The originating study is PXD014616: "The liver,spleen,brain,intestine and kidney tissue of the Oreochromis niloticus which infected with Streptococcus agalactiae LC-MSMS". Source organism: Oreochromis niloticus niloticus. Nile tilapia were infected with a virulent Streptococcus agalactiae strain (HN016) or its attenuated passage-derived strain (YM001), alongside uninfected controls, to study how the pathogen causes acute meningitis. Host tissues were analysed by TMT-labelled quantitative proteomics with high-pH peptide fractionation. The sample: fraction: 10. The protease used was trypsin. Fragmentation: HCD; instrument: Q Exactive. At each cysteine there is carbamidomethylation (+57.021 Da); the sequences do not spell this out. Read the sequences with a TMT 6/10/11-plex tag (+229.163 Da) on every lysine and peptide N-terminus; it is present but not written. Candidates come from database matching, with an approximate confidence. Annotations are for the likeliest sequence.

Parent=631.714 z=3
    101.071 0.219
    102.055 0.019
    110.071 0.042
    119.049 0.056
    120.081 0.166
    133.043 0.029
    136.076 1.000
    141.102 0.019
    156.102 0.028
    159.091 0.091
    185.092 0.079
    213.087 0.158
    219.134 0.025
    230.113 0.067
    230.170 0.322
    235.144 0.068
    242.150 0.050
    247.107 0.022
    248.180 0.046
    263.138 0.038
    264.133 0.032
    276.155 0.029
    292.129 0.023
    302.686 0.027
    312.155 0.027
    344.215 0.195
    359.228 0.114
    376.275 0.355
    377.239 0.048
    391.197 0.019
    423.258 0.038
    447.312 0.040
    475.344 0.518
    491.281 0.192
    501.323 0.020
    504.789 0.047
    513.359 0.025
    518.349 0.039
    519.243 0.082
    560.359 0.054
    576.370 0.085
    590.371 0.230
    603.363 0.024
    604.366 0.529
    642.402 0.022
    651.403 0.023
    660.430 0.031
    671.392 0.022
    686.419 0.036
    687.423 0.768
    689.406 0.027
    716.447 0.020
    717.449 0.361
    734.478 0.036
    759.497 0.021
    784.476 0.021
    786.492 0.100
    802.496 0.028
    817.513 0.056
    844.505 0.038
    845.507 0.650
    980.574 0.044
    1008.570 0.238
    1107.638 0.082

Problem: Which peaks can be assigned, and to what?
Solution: 376.275 (y1 +K); 475.344 (y2 +V); 590.371 (y3 +D); 687.423 (y4 +P); 344.215 (y4²⁺); 786.492 (y5 +V); 377.239 (b1 +F); 491.281 (b2 +N); 604.366 (b3 +L); 717.449 (b4 +L); 845.507 (b5 +Q); 1008.570 (b6 +Y); 1107.638 (b7 +V); 576.370 (a3); 817.513 (a5); 980.574 (a6); 185.092 (int(PD-CO)); 213.087 (int(PD)); 235.144 (int(YV-CO)); 242.150 (int(LQ)); 263.138 (int(YV)); 264.133 (int(QY-CO)); 292.129 (int(QY)); 312.155 (int(VPD)); 391.197 (int(QYV)); 101.071 (immonium Q); 120.081 (immonium F); 136.076 (immonium Y); 230.170 (tag ion)

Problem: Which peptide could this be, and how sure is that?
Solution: FNLLQYVVPDVK [99%]

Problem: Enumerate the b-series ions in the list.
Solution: b1, b2, b3, b4, b5, b6 and b7.

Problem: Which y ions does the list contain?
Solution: y1, y2, y3, y4 and y5.